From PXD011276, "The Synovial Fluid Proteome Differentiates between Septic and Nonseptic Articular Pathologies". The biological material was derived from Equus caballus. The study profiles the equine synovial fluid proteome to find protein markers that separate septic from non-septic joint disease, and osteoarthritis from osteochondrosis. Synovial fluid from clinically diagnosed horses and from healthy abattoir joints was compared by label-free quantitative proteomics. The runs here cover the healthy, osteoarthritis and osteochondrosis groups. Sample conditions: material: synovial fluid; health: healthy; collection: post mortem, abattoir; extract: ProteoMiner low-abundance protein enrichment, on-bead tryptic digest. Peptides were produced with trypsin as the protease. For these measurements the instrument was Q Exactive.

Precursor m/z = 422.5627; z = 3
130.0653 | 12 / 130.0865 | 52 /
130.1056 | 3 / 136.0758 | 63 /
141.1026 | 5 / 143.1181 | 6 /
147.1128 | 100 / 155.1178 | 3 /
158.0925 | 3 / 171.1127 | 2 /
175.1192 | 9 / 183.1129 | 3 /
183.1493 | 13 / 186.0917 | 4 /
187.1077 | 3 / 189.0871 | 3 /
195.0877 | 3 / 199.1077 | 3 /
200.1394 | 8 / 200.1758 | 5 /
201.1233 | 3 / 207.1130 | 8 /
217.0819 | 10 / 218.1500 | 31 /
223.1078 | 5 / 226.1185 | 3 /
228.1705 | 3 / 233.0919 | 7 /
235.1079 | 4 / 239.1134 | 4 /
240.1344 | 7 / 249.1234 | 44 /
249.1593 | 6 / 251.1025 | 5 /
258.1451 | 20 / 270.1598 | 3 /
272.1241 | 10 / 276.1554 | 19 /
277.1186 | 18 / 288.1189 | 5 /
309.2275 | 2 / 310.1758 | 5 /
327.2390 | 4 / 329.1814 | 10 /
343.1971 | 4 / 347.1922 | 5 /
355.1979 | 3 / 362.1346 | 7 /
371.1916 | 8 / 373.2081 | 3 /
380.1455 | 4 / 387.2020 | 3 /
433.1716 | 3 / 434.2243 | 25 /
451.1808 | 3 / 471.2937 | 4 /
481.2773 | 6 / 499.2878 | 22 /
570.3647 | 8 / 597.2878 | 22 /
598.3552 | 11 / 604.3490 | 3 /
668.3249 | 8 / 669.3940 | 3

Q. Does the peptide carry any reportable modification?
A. Nope.

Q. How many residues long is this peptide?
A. The peptide has 12 residues.

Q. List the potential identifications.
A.
1. KVVGDVAYSEAK - high, 99%

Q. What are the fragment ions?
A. y1 (147.1128) | y2 (218.1500) | y3 (347.1922) | y4 (434.2243) | y5 (597.2878) | y6 (668.3249) | b2 (228.1705) | b3 (327.2390) | b5 (499.2878) | b6 (598.3552) | b7 (669.3940) | y1-NH3 (130.0865) | y2-H2O (200.1394) | y2-NH3 (201.1233) | y3-H2O (329.1814) | b3-H2O (309.2275) | b3-H2O(2+) (155.1178) | b5-H2O (481.2773) | a2 (200.1758) | a5 (471.2937) | a6 (570.3647) | internal VA-CO (143.1181) | internal VA (171.1127) | internal SE-CO (189.0871) | internal AY-CO (207.1130) | internal SE (217.0819) | internal YS-CO (223.1078) | internal YS-H2O (233.0919) | internal AY (235.1079) | internal YS (251.1025) | internal VGD (272.1241) | internal SEA (288.1189) | internal YSE-H2O (362.1346) | internal VVGD (371.1916) | internal YSE (380.1455) | internal AYSE (451.1808) | immonium Y (136.0758)

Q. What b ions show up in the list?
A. b2, b3, b5, b6 and b7.

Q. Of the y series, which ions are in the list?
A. y1, y2, y3, y4, y5 and y6.

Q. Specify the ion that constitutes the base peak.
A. m/z 147.1128: y1, the last residue (K), charge 1+.